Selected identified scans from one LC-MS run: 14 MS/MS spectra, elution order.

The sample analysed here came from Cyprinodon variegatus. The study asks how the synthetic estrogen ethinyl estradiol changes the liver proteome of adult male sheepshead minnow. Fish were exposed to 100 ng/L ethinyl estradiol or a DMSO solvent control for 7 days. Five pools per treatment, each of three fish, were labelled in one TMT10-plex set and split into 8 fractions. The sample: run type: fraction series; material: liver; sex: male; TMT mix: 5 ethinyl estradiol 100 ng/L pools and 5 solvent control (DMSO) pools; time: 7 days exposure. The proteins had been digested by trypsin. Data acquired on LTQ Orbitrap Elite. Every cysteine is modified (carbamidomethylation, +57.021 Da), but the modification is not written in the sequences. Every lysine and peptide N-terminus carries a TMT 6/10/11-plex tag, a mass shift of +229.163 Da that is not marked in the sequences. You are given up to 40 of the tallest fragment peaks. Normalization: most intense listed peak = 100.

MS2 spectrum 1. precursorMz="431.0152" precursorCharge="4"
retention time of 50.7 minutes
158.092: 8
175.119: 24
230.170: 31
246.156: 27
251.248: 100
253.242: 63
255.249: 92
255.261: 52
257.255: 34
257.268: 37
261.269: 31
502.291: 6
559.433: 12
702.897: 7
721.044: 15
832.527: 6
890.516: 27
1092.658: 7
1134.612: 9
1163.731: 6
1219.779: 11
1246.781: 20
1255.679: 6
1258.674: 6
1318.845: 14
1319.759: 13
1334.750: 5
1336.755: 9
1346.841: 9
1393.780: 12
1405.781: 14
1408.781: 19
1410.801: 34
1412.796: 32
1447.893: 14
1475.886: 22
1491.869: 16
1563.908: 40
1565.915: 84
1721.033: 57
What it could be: {"KMGDKVEAR": "probable, 90%"}
Backbone bonds with an ion: 6 of 8
Explained peaks: y1-NH3+ at 158.092 | y1+ at 175.119 | intact tag at 230.170 | y2+ at 246.156 | y7++ at 502.291 | a1+ at 559.433 | b4+ at 890.516 | y8+ at 1134.612 | a6+ at 1318.845 | b6+ at 1346.841 | a7+ at 1447.893 | b7+ at 1475.886 | p+ at 1721.033

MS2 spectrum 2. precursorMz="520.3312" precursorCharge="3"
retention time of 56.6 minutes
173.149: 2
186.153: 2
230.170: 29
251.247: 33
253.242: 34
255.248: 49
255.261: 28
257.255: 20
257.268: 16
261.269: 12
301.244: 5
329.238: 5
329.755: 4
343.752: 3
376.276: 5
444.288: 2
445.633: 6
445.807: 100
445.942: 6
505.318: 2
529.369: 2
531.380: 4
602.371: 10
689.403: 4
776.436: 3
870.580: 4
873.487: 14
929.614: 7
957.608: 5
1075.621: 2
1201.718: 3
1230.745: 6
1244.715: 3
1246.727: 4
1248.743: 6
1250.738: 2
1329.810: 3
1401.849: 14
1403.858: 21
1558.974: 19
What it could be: {"VKPSSPEK": "probable, 90%"}
Backbone bonds with an ion: 7 of 7; Protein match: Coatomer subunit epsilon (A0A3Q2G5P0); Position in protein: 33-40; Protein's organism: Cyprinodon variegatus
Explained peaks: intact tag at 230.170 | a1+ at 301.244 | b1+ at 329.238 | b2++ at 343.752 | y1+ at 376.276 | y2+ at 505.318 | y3+ at 602.371 | y4+ at 689.403 | y5+ at 776.436 | b4+ at 870.580 | y6+ at 873.487 | a5+ at 929.614 | b5+ at 957.608 | y7+ at 1230.745 | p+ at 1558.974

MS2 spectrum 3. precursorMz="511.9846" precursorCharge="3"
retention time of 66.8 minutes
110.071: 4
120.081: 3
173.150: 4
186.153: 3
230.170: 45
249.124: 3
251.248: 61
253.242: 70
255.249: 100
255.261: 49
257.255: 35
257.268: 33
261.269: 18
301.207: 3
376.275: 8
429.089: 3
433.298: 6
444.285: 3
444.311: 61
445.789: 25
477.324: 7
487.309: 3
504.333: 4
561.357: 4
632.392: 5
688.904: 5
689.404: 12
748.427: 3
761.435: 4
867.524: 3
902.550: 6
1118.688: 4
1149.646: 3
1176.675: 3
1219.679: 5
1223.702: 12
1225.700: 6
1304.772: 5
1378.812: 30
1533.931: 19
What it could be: {"WKEAQGK": "probable, 90%"}
Backbone bonds with an ion: 6 of 6; Protein match: Si:ch211-117n7.7 (A0A3Q2DRQ7); Position in protein: 90-96; Protein's organism: Cyprinodon variegatus
Explained peaks: intact tag at 230.170 | y1+ at 376.275 | y2+ at 433.298 | y3+ at 561.357 | y4+ at 632.392 | y5+ at 761.435 | b3+ at 902.550 | y6+ at 1118.688 | p+ at 1533.931

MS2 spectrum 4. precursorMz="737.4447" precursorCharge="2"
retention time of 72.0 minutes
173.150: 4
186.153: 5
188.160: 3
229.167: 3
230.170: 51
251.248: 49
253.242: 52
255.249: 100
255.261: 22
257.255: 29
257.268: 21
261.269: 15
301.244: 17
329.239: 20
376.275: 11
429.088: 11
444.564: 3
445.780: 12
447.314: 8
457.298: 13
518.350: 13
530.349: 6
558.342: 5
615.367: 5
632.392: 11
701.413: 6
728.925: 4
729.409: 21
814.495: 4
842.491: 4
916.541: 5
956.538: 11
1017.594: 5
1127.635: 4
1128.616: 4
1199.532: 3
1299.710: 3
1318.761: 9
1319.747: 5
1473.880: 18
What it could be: {"VQTGNINAAK": "secure, 99%"}
Backbone bonds with an ion: 9 of 9
Explained peaks: intact tag at 230.170 | a1+ at 301.244 | b1+ at 329.239 | y1+ at 376.275 | y2+ at 447.314 | b2+ at 457.298 | y3+ at 518.350 | a3+ at 530.349 | b3+ at 558.342 | b4+ at 615.367 | y4+ at 632.392 | a5+ at 701.413 | p-NH3++ at 728.925 | b5+ at 729.409 | a6+ at 814.495 | b6+ at 842.491 | y7+ at 916.541 | b7+ at 956.538 | y8+ at 1017.594 | y9-H2O+ at 1127.635 | y9-NH3+ at 1128.616 | p+ at 1473.880

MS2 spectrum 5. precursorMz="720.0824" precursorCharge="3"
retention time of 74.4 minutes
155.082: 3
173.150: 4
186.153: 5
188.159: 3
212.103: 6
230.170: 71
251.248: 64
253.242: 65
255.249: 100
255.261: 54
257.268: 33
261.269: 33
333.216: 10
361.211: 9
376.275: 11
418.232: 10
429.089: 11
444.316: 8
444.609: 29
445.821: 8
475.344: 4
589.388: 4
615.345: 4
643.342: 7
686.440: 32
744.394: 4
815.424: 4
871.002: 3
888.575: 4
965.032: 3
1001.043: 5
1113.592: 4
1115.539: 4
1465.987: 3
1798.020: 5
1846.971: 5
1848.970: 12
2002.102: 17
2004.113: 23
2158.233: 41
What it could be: {"MGPGATAGGGEKPNVK": "probable, 90%"}
Backbone bonds with an ion: 10 of 15; Protein match: RAB1A, member RAS oncogene family b (A0A3Q2EKK2); Position in protein: 175-190; Protein's organism: Cyprinodon variegatus
Explained peaks: intact tag at 230.170 | a1+ at 333.216 | b1+ at 361.211 | y1+ at 376.275 | b2+ at 418.232 | y2+ at 475.344 | y3+ at 589.388 | a5+ at 615.345 | b5+ at 643.342 | y4+ at 686.440 | b6+ at 744.394 | b7+ at 815.424 | y14++ at 871.002 | b11+ at 1115.539 | y15+ at 1798.020 | p+ at 2158.233

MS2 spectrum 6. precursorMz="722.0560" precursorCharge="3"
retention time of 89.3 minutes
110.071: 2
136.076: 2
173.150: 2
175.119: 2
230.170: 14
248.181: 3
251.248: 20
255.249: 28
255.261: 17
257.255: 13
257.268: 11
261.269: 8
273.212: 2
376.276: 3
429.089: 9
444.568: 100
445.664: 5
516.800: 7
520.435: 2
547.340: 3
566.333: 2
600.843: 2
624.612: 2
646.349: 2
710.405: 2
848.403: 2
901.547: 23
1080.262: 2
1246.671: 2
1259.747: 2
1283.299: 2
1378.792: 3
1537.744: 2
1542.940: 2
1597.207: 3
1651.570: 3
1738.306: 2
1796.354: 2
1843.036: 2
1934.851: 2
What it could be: {"AKQDMVCYYGNK": "probable, 90%"}
Backbone bonds with an ion: 7 of 11; Protein match: Transport and golgi organization 2 homolog (Drosophila) (A0A3Q2CNM8); Position in protein: 129-140; Protein's organism: Cyprinodon variegatus
Explained peaks: imm Y at 136.076 | intact tag at 230.170 | a1+ at 273.212 | y1+ at 376.276 | b5++ at 516.800 | y3+ at 547.340 | b6++ at 566.333 | b7++ at 646.349 | y4+ at 710.405 | b4+ at 901.547

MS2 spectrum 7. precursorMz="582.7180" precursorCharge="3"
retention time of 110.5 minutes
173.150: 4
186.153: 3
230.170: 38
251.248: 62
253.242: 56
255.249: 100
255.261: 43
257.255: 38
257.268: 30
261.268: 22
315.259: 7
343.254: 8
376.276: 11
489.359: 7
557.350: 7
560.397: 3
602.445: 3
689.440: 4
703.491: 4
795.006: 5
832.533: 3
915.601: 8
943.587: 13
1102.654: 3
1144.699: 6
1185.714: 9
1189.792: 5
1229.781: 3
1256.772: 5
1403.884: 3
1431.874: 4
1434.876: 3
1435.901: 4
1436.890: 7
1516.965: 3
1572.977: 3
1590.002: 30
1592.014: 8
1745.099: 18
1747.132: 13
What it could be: {"LVDKETLLK": "probable, 90%"}
Backbone bonds with an ion: 7 of 8
Explained peaks: intact tag at 230.170 | a1+ at 315.259 | b1+ at 343.254 | y1+ at 376.276 | y2+ at 489.359 | b3+ at 557.350 | y3+ at 602.445 | y4+ at 703.491 | y5+ at 832.533 | b6+ at 1144.699 | y6+ at 1189.792 | y8+ at 1403.884

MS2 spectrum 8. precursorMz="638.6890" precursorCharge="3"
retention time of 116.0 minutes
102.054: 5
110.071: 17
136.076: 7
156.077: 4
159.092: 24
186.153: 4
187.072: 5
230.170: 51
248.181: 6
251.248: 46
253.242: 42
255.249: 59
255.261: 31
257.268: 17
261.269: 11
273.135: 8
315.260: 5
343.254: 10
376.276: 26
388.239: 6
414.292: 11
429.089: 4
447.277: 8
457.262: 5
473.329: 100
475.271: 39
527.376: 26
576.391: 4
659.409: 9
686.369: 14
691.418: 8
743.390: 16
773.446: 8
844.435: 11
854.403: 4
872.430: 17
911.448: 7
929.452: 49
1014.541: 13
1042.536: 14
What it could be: {"TGSPNGEGLVNWPK": "secure, 99%"}
Backbone bonds with an ion: 11 of 13
Explained peaks: imm E at 102.054 | imm W at 159.092 | GE internal at 187.072 | intact tag at 230.170 | y1+ at 376.276 | b2+ at 388.239 | a3+ at 447.277 | b3-H2O+ at 457.262 | y2+ at 473.329 | b3+ at 475.271 | y3+ at 659.409 | b5+ at 686.369 | b6+ at 743.390 | y4+ at 773.446 | a7+ at 844.435 | b7+ at 872.430 | b8-H2O+ at 911.448 | b8+ at 929.452 | a9+ at 1014.541 | b9+ at 1042.536

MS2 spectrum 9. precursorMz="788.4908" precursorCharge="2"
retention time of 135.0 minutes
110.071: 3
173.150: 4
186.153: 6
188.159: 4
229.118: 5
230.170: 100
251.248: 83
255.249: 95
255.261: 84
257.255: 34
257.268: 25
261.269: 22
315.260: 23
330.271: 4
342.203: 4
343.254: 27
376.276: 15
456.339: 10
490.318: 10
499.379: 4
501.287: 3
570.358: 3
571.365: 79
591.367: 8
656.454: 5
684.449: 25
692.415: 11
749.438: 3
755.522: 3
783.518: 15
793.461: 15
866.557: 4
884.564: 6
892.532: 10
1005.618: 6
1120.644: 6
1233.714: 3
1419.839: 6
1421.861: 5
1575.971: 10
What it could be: {"LLDIVTTTNK": "secure, 99%"}
Backbone bonds with an ion: 9 of 9
Explained peaks: intact tag at 230.170 | a1+ at 315.260 | LDI internal at 342.203 | b1+ at 343.254 | y1+ at 376.276 | b2+ at 456.339 | y2+ at 490.318 | b3+ at 571.365 | y3+ at 591.367 | a4+ at 656.454 | b4+ at 684.449 | y4+ at 692.415 | a5+ at 755.522 | b5+ at 783.518 | y5+ at 793.461 | b6-H2O+ at 866.557 | b6+ at 884.564 | y6+ at 892.532 | y7+ at 1005.618 | y8+ at 1120.644 | p+ at 1575.971

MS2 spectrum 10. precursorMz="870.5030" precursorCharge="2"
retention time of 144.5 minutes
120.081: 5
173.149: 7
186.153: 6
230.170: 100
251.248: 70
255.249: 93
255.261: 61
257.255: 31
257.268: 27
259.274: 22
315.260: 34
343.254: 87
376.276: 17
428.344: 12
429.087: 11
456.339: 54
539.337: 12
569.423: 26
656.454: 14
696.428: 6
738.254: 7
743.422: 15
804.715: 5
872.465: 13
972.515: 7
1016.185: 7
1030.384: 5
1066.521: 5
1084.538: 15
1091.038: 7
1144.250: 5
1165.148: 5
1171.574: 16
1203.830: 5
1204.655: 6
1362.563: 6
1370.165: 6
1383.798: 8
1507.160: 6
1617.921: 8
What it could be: {"LIISPDEGFYK": "secure, 99%"}
Backbone bonds with an ion: 8 of 10; Protein match: NEDD8-conjugating enzyme UBC12 (A0A3Q2CWW1); Position in protein: 64-74; Protein's organism: Cyprinodon variegatus
Explained peaks: imm F at 120.081 | intact tag at 230.170 | a1+ at 315.260 | b1+ at 343.254 | y1+ at 376.276 | a2+ at 428.344 | b2+ at 456.339 | y2+ at 539.337 | b3+ at 569.423 | b4+ at 656.454 | y4+ at 743.422 | y5+ at 872.465 | y7-H2O+ at 1066.521 | y7+ at 1084.538 | y8+ at 1171.574

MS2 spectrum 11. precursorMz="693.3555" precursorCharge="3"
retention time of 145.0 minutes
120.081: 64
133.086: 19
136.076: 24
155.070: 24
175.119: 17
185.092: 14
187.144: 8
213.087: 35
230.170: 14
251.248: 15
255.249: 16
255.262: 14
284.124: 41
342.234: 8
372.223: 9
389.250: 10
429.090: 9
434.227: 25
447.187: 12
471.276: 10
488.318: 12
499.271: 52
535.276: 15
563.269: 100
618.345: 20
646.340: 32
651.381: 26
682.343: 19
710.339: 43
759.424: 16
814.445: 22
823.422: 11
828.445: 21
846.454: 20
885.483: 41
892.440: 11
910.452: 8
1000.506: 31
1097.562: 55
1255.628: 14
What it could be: {"GM[Oxidation]EFLSAPDAYYVTLR": "secure, 99%"}
Backbone bonds with an ion: 13 of 15
Explained peaks: imm F at 120.081 | imm Y at 136.076 | y1+ at 175.119 | PD-CO internal at 185.092 | PD internal at 213.087 | intact tag at 230.170 | APD internal at 284.124 | y3-NH3+ at 372.223 | y3+ at 389.250 | b2+ at 434.227 | PDAY internal at 447.187 | y4+ at 488.318 | b3-CH4SO+ at 499.271 | a3+ at 535.276 | b3+ at 563.269 | b4-CH4SO+ at 646.340 | y5+ at 651.381 | a4+ at 682.343 | b4+ at 710.339 | b5-CH4SO+ at 759.424 | y6+ at 814.445 | b5+ at 823.422 | b6-CH4SO+ at 846.454 | y7+ at 885.483 | b6-H2O+ at 892.440 | b6+ at 910.452 | y8+ at 1000.506 | y9+ at 1097.562 | y11+ at 1255.628

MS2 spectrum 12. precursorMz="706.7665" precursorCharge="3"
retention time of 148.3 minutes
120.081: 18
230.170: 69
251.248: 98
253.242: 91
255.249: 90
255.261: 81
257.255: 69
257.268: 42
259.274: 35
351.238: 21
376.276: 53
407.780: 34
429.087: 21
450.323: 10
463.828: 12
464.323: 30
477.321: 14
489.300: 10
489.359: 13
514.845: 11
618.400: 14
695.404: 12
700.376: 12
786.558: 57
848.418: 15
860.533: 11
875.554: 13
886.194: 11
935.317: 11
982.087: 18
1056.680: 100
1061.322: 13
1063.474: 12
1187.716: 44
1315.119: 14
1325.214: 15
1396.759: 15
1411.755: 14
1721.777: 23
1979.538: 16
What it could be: {"KNLIEMAELEIK": "secure, 99%"}
Backbone bonds with an ion: 9 of 11; Protein match: Sorting nexin (A0A3Q2CCK5); Position in protein: 368-379; Protein's organism: Cyprinodon variegatus
Explained peaks: intact tag at 230.170 | b2++ at 351.238 | y1+ at 376.276 | b3++ at 407.780 | b4++ at 464.323 | y2+ at 489.359 | y3+ at 618.400 | a3+ at 786.558 | y5+ at 860.533 | b5+ at 1056.680 | b6+ at 1187.716

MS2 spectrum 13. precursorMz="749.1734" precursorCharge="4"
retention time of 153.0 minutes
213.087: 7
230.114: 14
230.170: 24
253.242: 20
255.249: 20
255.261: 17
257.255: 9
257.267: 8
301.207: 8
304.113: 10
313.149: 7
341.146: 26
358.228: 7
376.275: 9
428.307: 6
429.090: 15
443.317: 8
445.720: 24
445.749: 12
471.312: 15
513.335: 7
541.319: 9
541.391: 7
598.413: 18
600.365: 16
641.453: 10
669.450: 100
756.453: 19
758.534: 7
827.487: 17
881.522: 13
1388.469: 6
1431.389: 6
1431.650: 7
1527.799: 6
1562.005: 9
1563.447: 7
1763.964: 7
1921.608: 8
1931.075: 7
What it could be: {"VVLGAPDQAALSGLSDTLTQAGVSHK": "probable, 90%"}
Backbone bonds with an ion: 10 of 25; Protein match: peptidyl-tRNA hydrolase (A0A3Q2FYY8); Position in protein: 67-92; Protein's organism: Cyprinodon variegatus
Explained peaks: intact tag at 230.170 | SDT internal at 304.113 | PDQ internal at 341.146 | y1+ at 376.275 | b2+ at 428.307 | y2+ at 513.335 | b3+ at 541.391 | b4+ at 598.413 | y3+ at 600.365 | a5+ at 641.453 | b5+ at 669.450 | y5+ at 756.453 | y6+ at 827.487 | b7+ at 881.522

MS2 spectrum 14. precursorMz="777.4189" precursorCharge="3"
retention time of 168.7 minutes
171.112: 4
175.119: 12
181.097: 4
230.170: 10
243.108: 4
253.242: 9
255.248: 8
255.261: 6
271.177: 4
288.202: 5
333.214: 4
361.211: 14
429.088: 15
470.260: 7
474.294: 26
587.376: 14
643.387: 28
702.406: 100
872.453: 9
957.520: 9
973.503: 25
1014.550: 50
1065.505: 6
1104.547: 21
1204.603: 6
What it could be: {"MLLDPTGGIVMTNDGNAILR": "secure, 99%"}
Backbone bonds with an ion: 12 of 19; Protein match: T-complex protein 1 subunit gamma (A0A3Q2DJW8); Position in protein: 48-67; Protein's organism: Cyprinodon variegatus
Explained peaks: GI internal at 171.112 | y1+ at 175.119 | intact tag at 230.170 | GNA internal at 243.108 | y2-NH3+ at 271.177 | y2+ at 288.202 | a1+ at 333.214 | b1+ at 361.211 | b2+ at 474.294 | b3+ at 587.376 | y6+ at 643.387 | b4+ at 702.406 | y8+ at 872.453 | b7+ at 957.520 | y9+ at 973.503 | b8+ at 1014.550 | y10+ at 1104.547